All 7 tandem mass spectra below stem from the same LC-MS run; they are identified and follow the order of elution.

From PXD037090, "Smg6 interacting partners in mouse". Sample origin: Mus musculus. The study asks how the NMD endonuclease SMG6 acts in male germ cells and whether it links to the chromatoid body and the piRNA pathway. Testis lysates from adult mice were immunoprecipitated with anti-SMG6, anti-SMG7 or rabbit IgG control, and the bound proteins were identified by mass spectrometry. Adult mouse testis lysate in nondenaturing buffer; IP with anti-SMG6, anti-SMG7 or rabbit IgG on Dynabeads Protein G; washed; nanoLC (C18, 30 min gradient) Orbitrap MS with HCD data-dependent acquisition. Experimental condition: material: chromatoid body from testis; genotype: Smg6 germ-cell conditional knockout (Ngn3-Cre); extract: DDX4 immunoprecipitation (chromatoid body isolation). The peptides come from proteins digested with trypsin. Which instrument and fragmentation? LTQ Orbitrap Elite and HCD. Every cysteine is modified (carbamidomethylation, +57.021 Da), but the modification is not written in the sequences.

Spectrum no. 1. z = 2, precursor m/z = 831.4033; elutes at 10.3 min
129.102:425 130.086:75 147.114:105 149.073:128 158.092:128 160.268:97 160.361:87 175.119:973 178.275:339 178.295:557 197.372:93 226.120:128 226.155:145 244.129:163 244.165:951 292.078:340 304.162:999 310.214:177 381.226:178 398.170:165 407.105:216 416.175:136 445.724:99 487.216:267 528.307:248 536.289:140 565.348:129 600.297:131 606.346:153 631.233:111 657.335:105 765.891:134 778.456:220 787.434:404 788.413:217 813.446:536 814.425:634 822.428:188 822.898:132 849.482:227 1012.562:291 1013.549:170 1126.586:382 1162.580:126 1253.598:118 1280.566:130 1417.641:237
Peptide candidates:
#1 MCDKNYAGGVALHPK picked at isotope +1 (99%)
Assignments: [(147.114, "y1"), (244.165, "y2"), (381.226, "y3"), (565.348, "y5"), (778.456, "y8"), (849.482, "y9"), (1012.562, "y10"), (1126.586, "y11"), (292.078, "b2"), (407.105, "b3"), (1280.566, "b12"), (1417.641, "b13"), (129.102, "y1-H2O"), (130.086, "y1-NH3"), (226.155, "y2-H2O"), (631.233, "b5-H2O")]

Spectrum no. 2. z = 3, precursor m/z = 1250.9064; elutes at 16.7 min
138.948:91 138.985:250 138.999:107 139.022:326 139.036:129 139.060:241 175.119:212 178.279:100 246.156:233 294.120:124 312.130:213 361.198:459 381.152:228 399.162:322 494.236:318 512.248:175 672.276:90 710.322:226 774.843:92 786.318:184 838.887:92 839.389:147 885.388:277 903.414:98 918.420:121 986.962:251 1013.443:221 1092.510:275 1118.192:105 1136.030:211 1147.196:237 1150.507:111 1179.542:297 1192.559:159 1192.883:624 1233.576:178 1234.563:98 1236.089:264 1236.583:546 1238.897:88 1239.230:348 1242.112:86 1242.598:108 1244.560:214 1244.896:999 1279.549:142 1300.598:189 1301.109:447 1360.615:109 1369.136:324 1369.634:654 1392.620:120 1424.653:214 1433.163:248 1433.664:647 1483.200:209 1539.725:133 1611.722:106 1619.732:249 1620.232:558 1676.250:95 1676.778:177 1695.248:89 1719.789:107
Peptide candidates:
#1 SSHSICNVQHELSSPNPAQKESREENWQEWR picked at isotope +1 (99%)
Assignments: [(175.119, "y1"), (361.198, "y2"), (918.420, "y6"), (710.322, "y10++"), (774.843, "y11++"), (1676.778, "y12"), (838.887, "y12++"), (986.962, "y15++"), (1092.510, "y17++"), (1136.030, "y18++"), (1179.542, "y19++"), (1236.089, "y20++"), (1300.598, "y21++"), (1369.136, "y22++"), (1433.163, "y23++"), (1539.725, "y25++"), (1619.732, "y26++"), (1719.789, "y28++"), (1192.559, "y29+++"), (312.130, "b3"), (399.162, "b4"), (512.248, "b5"), (672.276, "b6"), (786.318, "b7"), (885.388, "b8"), (1013.443, "b9"), (1150.507, "b10"), (1279.549, "b11"), (1392.620, "b12"), (1695.248, "b29++"), (1360.615, "y22-NH3++"), (1424.653, "y23-NH3++"), (294.120, "b3-H2O"), (381.152, "b4-H2O"), (494.236, "b5-H2O"), (1244.560, "parent-H2O+++"), (1244.896, "parent-NH3+++"), (839.389, "y12++ isotope"), (1192.883, "y29+++ isotope"), (1236.583, "y20++ isotope"), (1301.109, "y21++ isotope"), (1369.634, "y22++ isotope"), (1433.664, "y23++ isotope"), (1620.232, "y26++ isotope")]

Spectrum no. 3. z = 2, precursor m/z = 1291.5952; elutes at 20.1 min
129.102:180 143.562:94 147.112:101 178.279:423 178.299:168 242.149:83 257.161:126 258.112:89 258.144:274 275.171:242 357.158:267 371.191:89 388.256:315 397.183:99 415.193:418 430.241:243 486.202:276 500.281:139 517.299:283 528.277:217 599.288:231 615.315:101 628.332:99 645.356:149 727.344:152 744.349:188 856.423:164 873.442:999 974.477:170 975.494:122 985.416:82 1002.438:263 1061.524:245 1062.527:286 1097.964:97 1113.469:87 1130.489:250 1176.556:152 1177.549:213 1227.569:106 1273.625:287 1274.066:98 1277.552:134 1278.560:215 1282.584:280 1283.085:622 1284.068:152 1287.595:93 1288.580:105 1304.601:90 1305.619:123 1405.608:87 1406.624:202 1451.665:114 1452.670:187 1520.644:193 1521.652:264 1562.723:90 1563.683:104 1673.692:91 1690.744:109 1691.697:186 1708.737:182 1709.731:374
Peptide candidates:
#1 KGGGDLSEEEQFQDSTPMQELQK picked at isotope +1 (99%)
Assignments: [(147.112, "y1"), (275.171, "y2"), (388.256, "y3"), (517.299, "y4"), (645.356, "y5"), (873.442, "y7"), (1061.524, "y9"), (1176.556, "y10"), (1304.601, "y11"), (1451.665, "y12"), (415.193, "b5"), (528.277, "b6"), (615.315, "b7"), (744.349, "b8"), (1002.438, "b10"), (1130.489, "b11"), (1277.552, "b12"), (1405.608, "b13"), (1520.644, "b14"), (1708.737, "b16"), (129.102, "y1-H2O"), (257.161, "y2-H2O"), (258.144, "y2-NH3"), (628.332, "y5-NH3"), (856.423, "y7-NH3"), (1287.595, "y11-NH3"), (1562.723, "y13-NH3"), (397.183, "b5-H2O"), (985.416, "b10-NH3"), (1113.469, "b11-NH3"), (1690.744, "b16-H2O"), (1691.697, "b16-NH3"), (500.281, "a6"), (1282.584, "parent-NH3++"), (242.149, "int. LQ"), (357.158, "int. PMQ"), (371.191, "int. QEL"), (486.202, "int. PMQE"), (599.288, "int. PMQEL"), (727.344, "int. PMQELQ"), (1062.527, "y9 isotope"), (1177.549, "y10 isotope"), (1278.560, "b12 isotope"), (1283.085, "parent-NH3++ isotope"), (1452.670, "y12 isotope"), (1521.652, "b14 isotope"), (1709.731, "b16 isotope")]

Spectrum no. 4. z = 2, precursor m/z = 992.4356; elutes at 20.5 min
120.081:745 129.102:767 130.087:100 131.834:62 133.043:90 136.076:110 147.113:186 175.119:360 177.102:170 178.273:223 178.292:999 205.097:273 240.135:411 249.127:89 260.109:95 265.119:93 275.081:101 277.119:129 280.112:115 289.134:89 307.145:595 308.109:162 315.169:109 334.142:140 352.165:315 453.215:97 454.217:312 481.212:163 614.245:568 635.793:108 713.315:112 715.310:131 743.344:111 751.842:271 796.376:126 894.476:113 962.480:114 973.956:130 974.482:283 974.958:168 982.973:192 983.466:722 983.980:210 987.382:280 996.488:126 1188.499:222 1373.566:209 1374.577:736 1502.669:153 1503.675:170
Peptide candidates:
#1 FGFEKGESINCVCFCK picked at isotope +2 (99%)
Assignments: [(147.113, "y1"), (307.145, "y2"), (454.217, "y3"), (614.245, "y4"), (713.315, "y5"), (987.382, "y7"), (1373.566, "y11"), (205.097, "b2"), (352.165, "b3"), (481.212, "b4"), (129.102, "y1-H2O"), (130.087, "y1-NH3"), (289.134, "y2-H2O"), (177.102, "a2"), (453.215, "a4"), (315.169, "int. EKG"), (334.142, "int. GFE"), (120.081, "imm. F"), (133.043, "imm. C(cam)"), (1374.577, "y11 isotope")]

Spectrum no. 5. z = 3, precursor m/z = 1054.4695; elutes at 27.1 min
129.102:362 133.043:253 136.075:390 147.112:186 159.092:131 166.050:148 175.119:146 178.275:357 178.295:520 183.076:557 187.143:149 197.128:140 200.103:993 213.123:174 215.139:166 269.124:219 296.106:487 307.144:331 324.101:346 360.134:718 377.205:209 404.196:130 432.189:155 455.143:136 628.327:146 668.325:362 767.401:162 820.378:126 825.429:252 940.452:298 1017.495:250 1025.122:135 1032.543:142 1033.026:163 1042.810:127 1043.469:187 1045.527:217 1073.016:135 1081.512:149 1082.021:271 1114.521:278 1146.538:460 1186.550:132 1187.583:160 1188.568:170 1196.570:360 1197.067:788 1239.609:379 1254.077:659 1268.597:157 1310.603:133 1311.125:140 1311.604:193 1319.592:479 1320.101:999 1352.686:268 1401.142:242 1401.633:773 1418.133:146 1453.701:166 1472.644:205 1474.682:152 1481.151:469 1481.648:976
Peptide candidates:
#1 AQCYMDTEQFEEAVRDYEKVYQTEK picked at isotope +1 (99%)
Assignments: [(147.112, "y1"), (377.205, "y3"), (668.325, "y5"), (767.401, "y6"), (1187.583, "y9"), (1017.495, "y16++"), (1081.512, "y17++"), (1196.570, "y19++"), (1254.077, "y20++"), (1319.592, "y21++"), (1401.142, "y22++"), (1481.151, "y23++"), (200.103, "b2"), (360.134, "b3"), (129.102, "y1-H2O"), (1073.016, "y17-NH3++"), (1310.603, "y21-H2O++"), (1472.644, "y23-NH3++"), (183.076, "b2-NH3"), (455.143, "int. CYM"), (133.043, "imm. C(cam)"), (136.075, "imm. Y"), (1082.021, "y17++ isotope"), (1197.067, "y19++ isotope"), (1320.101, "y21++ isotope"), (1401.633, "y22++ isotope"), (1481.648, "y23++ isotope")]

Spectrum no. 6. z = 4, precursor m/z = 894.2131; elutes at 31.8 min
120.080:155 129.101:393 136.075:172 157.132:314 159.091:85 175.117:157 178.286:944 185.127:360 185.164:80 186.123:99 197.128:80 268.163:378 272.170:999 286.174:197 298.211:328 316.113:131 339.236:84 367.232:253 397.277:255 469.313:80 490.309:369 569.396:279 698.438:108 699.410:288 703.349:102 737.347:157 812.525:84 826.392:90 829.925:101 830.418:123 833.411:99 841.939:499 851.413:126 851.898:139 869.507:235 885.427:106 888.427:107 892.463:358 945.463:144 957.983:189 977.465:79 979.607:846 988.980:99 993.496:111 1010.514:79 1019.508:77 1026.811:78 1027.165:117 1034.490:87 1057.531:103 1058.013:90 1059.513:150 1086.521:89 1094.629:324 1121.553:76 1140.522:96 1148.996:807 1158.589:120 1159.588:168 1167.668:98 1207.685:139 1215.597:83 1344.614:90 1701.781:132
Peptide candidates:
#1 AILVVFANKQDMEQAMTPSEMANALGLPALKDR picked at isotope +1 (85%)
Assignments: [(175.117, "y1"), (699.410, "y6"), (869.507, "y8"), (1167.668, "y11"), (841.939, "y16++"), (892.463, "y17++"), (957.983, "y18++"), (993.496, "y19++"), (1057.531, "y20++"), (977.465, "y27+++"), (1059.513, "y29+++"), (185.127, "b2"), (298.211, "b3"), (397.277, "b4"), (829.925, "b15++"), (157.132, "a2"), (268.163, "int. GLP"), (120.080, "imm. F")]

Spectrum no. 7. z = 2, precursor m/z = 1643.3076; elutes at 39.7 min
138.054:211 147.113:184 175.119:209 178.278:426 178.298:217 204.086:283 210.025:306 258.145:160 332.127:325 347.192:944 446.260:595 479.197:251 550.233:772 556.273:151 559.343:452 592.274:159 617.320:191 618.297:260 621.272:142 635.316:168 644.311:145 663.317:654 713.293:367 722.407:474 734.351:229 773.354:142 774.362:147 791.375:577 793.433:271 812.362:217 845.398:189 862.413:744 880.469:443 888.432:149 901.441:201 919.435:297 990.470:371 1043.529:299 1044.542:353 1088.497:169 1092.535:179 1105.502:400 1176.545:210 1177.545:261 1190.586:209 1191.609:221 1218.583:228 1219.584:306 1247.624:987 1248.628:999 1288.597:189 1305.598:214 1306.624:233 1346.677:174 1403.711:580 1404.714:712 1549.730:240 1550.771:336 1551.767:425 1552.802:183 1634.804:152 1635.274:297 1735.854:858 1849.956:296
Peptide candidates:
#1 AFMEALQAGADISMIGQFGVGFYSAYLVAEK picked at isotope +1 (99%)
Assignments: [(147.113, "y1"), (347.192, "y3"), (446.260, "y4"), (559.343, "y5"), (722.407, "y6"), (793.433, "y7"), (880.469, "y8"), (1043.529, "y9"), (1190.586, "y10"), (1247.624, "y11"), (1346.677, "y12"), (1403.711, "y13"), (1550.771, "y14"), (1735.854, "y16"), (479.197, "b4"), (550.233, "b5"), (663.317, "b6"), (791.375, "b7"), (862.413, "b8"), (919.435, "b9"), (990.470, "b10"), (1105.502, "b11"), (1218.583, "b12"), (1305.598, "b13"), (1549.730, "b15"), (258.145, "y2-H2O"), (773.354, "b7-H2O"), (774.362, "b7-NH3"), (845.398, "b8-NH3"), (901.441, "b9-H2O"), (1288.597, "b13-NH3"), (635.316, "a6"), (332.127, "int. MEA"), (1219.584, "b12 isotope"), (1248.628, "y11 isotope"), (1404.714, "y13 isotope"), (1551.767, "y14 isotope")]